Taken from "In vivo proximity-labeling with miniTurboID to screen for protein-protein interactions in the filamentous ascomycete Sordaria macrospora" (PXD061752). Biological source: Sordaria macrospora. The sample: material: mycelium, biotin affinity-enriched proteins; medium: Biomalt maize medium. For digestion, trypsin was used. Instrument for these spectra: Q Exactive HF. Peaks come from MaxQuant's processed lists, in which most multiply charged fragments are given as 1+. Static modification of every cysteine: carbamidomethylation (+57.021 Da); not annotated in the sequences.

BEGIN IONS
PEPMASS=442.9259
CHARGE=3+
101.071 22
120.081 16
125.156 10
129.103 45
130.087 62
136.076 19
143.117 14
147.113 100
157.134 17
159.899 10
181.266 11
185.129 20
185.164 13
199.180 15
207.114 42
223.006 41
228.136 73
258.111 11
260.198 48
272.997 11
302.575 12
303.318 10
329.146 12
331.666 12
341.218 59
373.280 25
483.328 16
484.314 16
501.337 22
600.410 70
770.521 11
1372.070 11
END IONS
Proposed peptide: IAQEDGIVQLIK (0.99)
Intensity explained: 72%; Protein: Biotin carboxylase (SMACR_09567, A0A8S8ZG96); Species: Sordaria macrospora; Measured neutral mass: 1325.756 Da; Specificity: one end was not made by the enzyme; Stretches of unproven order: I1-A2, Q3-D5, G6-I7
Interpreted peaks:
y1 147.113
internal VQ 228.136
y5 600.410
y1-NH3 130.087
internal IVQ 341.218
y2 260.198
y1-H2O 129.103
y3 373.280
y4 501.337
imm. Q 101.071
b2 185.129
a2 157.134
y4-H2O 483.328
y4-NH3 484.314
internal AQE 329.146
internal QE 258.111
y7 770.521